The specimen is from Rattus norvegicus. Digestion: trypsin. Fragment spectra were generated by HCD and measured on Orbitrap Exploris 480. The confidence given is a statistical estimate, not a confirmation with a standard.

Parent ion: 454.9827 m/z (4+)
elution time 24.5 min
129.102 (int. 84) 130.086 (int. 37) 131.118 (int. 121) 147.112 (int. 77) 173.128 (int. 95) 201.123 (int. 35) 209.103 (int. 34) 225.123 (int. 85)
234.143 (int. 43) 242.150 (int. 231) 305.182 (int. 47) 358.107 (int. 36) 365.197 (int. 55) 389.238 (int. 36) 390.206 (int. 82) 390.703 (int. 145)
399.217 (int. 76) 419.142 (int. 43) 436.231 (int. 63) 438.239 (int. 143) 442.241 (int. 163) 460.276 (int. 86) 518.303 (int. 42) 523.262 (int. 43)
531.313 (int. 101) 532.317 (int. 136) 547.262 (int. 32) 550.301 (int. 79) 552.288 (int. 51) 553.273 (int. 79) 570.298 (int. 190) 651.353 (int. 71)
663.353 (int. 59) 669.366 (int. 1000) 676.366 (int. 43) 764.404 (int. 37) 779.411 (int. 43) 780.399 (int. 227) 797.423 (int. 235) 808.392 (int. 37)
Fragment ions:
* 129.102 = y1-H2O
* 130.086 = y1-NH3
* 147.112 = y1
* 173.128 = a2
* 201.123 = b2
* 518.303 = y9-CH4SO^2
* 550.301 = y9^2
Best match: TVSSEDVAEM(ox)HNILKK
Confidence: 60%
Observed mass: 1815.902 Da